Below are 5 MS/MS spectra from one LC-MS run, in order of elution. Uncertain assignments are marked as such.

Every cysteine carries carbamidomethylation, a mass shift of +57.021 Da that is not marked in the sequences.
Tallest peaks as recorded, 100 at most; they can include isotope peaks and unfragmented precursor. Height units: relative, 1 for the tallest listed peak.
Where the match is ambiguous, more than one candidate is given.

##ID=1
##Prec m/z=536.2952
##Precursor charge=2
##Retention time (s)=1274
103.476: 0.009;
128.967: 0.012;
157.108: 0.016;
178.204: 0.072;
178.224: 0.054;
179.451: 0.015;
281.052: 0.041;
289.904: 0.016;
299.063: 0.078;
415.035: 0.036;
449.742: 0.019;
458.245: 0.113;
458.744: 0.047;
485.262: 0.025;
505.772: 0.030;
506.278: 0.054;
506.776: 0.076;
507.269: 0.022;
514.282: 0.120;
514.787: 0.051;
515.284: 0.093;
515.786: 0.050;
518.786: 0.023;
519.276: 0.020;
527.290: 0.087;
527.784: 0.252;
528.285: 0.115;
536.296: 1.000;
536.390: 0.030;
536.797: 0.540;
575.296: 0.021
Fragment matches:
458.245,b4
157.108,y1-18
527.290,parent-18^2
527.784,parent-17^2
536.296,parent^2
528.285,parent-17^2 13C
536.797,parent^2 13C
Suggested sequence: RTAERWPR, probability 60%
Precursor neutral mass: 1070.576 Da

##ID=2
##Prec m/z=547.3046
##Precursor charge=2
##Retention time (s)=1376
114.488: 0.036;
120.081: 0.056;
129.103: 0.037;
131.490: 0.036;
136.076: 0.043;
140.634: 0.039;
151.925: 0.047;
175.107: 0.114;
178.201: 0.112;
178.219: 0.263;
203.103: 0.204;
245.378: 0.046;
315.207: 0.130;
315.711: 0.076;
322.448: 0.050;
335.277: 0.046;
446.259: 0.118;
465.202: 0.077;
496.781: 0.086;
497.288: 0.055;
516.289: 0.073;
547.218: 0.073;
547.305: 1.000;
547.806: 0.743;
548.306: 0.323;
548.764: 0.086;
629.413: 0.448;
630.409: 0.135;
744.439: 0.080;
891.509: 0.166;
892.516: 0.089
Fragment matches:
629.413,y5
315.207,y5^2
744.439,y6
891.509,y7
446.259,y7^2
496.781,y8^2
203.103,b2
465.202,b4
175.107,a2
547.305,parent^2
120.081,imm. F
315.711,y5^2 13C
547.806,parent^2 13C
548.306,parent^2 13C2
892.516,y7 13C
Suggested sequence: TTFDPKKTR, probability 99%
Chemical formula: C48H80N14O15
Bond coverage: 4 of 8
Precursor neutral mass: 1092.595 Da

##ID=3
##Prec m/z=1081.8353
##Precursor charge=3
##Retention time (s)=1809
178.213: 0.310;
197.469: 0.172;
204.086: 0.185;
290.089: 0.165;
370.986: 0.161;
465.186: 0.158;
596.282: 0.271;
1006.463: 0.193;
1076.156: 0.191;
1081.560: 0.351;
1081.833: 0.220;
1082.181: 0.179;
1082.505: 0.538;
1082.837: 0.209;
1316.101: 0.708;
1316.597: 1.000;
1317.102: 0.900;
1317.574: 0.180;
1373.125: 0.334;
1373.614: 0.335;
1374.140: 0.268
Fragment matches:
1006.463,y8
1316.101,y25^2
1373.125,y26^2
596.282,b5-17
1076.156,parent-17^3
1081.833,parent^3
1316.597,y25^2 13C
1317.102,y25^2 13C2
Suggested sequence: NQQKNPGTSTTPSQPNSAGVQDTEMGPCRR, probability 60%
Precursor neutral mass: 3242.484 Da

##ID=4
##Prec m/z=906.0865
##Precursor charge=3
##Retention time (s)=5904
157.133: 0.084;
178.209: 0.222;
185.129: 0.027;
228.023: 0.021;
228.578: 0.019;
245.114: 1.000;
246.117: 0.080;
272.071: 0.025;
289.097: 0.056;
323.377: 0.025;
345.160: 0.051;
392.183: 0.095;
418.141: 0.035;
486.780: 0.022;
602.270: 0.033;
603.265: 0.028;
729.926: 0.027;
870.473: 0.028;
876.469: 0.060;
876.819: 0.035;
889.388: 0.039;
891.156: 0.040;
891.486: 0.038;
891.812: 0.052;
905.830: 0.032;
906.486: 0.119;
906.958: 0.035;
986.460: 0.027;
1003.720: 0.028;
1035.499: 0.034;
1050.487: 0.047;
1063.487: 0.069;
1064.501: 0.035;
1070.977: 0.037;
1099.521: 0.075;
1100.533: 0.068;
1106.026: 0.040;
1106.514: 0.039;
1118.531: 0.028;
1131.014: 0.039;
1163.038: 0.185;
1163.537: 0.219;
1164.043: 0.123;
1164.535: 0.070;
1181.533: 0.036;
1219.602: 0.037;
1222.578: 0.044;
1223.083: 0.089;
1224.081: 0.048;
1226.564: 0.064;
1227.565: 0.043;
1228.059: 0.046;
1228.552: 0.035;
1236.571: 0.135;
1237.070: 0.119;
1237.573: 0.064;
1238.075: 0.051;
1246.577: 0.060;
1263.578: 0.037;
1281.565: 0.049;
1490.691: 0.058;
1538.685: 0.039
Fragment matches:
245.114,y2
392.183,y3
1490.691,y12
185.129,b2
345.160,b3
1063.487,b9
1226.564,b10
1106.026,b18^2
1163.038,b19^2
1236.571,b20^2
157.133,a2
1035.499,a9
289.097,internal CQ
418.141,internal CQE
246.117,y2 13C
1163.537,b19^2 13C
1164.043,b19^2 13C2
1164.535,b19^2 13C3
1227.565,b10 13C
1237.070,b20^2 13C
1237.573,b20^2 13C2
1238.075,b20^2 13C3
Suggested sequence: AICQEGKFEYPICERSELNFPE, probability 90%
Chemical formula: C119H178N30O39S2
Bond coverage: 7 of 21
Precursor neutral mass: 2715.238 Da

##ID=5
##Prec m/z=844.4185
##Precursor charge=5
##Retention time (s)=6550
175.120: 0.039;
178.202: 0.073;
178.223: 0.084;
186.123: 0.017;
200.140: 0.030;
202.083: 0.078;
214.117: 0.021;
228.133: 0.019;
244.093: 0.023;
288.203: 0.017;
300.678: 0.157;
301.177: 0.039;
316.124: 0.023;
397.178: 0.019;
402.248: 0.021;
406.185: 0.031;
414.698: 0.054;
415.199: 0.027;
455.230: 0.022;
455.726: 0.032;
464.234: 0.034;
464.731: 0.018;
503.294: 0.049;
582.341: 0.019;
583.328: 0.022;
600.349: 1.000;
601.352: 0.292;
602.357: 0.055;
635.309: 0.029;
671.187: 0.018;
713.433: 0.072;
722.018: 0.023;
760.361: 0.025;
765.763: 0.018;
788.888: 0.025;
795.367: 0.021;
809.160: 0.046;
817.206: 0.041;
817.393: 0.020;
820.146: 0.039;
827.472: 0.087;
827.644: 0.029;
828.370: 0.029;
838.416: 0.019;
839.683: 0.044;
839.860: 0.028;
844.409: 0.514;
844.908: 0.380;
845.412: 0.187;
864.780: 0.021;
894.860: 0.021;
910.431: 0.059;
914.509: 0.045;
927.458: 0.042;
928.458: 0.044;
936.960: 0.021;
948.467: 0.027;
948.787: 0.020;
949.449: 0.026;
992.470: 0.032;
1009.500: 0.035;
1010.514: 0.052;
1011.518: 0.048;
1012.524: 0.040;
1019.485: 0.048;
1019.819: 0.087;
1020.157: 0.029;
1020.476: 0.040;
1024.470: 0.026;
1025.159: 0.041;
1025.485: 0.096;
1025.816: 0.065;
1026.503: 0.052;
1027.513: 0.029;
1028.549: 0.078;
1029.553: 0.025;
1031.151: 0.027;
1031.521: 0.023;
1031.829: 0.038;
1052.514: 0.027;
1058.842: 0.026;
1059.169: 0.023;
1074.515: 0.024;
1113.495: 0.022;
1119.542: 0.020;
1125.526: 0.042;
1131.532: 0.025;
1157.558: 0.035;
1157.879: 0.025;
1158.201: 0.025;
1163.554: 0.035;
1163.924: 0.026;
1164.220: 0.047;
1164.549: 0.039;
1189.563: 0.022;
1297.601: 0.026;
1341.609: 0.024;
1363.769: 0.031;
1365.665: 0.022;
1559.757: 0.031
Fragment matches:
175.120,y1
288.203,y2
402.248,y3
503.294,y4
600.349,y5
300.678,y5^2
713.433,y6
827.472,y7
914.509,y8
1028.549,y9
228.133,b2
414.698,b7^2
927.458,b8
464.234,b8^2
635.309,b11^2
760.361,b13^2
1031.151,b26^3
582.341,y5-18
583.328,y5-17
406.185,b7-17^2
910.431,b8-17
455.230,b8-18^2
1009.500,b9-17
795.367,b14-17^2
200.140,a2
186.123,internal NV-28
202.083,internal NS
214.117,internal NV
244.093,internal NE
316.124,internal NSN
301.177,y5^2 13C
415.199,b7^2 13C
464.731,b8^2 13C
601.352,y5 13C
602.357,y5 13C2
928.458,b8 13C
1029.553,y9 13C
Suggested sequence: QVKDNENVVNEYSSDLEKHQLYIDETVNSNIPTNLR, probability 90%
Chemical formula: C180H285N51O66
Bond coverage: 15 of 35
Precursor neutral mass: 4217.056 Da

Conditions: Sample: Macaca mulatta. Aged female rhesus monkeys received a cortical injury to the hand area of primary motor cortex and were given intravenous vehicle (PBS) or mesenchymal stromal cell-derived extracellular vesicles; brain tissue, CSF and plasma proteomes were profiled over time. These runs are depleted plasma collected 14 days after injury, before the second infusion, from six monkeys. High Select depletion of abundant plasma proteins, detergent-cocktail extraction, precipitation and on-pellet trypsin digestion (SEPOD); nano-LC on 65 cm CSH C18 column, 180 min gradient, Orbitrap Fusion Lumos DDA, 240k MS1, HCD MS2 in Orbitrap. Recorded for this sample: material: depleted plasma; health: cortical injury of primary motor cortex; time: 14 days after injury (before second infusion). Digestion enzyme: trypsin. The mass spectrometer used was Orbitrap Fusion Lumos, with HCD as the fragmentation method.